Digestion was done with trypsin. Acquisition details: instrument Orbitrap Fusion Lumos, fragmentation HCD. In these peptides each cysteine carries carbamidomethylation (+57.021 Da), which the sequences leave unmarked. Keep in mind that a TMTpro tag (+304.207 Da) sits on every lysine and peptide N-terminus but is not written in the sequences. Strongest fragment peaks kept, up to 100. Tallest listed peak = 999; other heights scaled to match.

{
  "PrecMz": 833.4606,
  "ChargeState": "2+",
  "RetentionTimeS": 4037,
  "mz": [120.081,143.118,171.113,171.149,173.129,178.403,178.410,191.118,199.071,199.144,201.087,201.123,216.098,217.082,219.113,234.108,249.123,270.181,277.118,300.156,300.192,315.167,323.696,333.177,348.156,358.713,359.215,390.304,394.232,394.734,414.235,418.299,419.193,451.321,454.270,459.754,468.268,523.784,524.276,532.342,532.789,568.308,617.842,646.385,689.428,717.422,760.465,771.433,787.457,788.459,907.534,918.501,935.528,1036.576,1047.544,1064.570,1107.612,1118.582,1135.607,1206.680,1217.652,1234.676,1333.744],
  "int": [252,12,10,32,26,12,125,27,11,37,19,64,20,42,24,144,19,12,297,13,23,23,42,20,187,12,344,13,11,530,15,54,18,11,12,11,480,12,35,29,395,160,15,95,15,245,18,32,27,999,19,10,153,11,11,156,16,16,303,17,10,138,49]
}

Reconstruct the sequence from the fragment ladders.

The precursor m/z of 833.4606 at charge 2+ translates to a neutral mass of 1664.907 Da.

b ladder, starting at 1.007 for a proton, read from the N-terminus:
b1 418.299: +417.292 = L/I with the terminal +304.21
b2 532.342: +114.043 = N
b3 646.385: +114.043 = N
b4 717.422: +71.037 = A
b5 788.459: +71.037 = A
b6 935.528: +147.069 = F
b7 1064.570: +129.042 = E
b8 1135.607: +71.037 = A
b9 1234.676: +99.069 = V
b10 1333.744: +99.068 = V
Beyond the last b ion, up to the whole peptide (MH+, less water): 314.16 = residues left unassigned

These singly charged ions give only part of the sequence: LNNAAFEAVV<gap 314.16>. L = Leu or Ile.

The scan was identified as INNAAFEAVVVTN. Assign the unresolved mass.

VTN accounts for the 314.16 gap (calc. 314.159).
The peptide's calculated mass is 1664.906 Da.

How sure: secure
Marked peaks: 120.081 is Imm-F, 143.118 is int AV-CO, 171.113 is int AV, 171.149 is int VV-CO, 173.129 is int VT-CO, 191.118 is int AF-CO, 199.144 is int VV, 201.087 is int EA, 201.123 is int VT, 216.098 is y2-H2O, 217.082 is y2-NH3, 219.113 is int AF, 234.108 is y2, 249.123 is int FE-CO, 270.181 is int AVV, 277.118 is int FE, 300.156 is int EAV, 300.192 is int VVT, 315.167 is y3-H2O, 333.177 is y3, 348.156 is int AFE, 390.304 is a1, 414.235 is y4-H2O, 418.299 is b1, 419.193 is int AAFE, 532.342 is b2, 646.385 is b3, 689.428 is a4, 717.422 is b4, 760.465 is a5, 771.433 is b5-NH3, 788.459 is b5, 907.534 is a6, 918.501 is b6-NH3, 935.528 is b6, 1036.576 is a7, 1047.544 is b7-NH3, 1064.570 is b7, 1107.612 is a8, 1118.582 is b8-NH3, 1135.607 is b8, 1206.680 is a9, 1217.652 is b9-NH3, 1234.676 is b9, 1333.744 is b10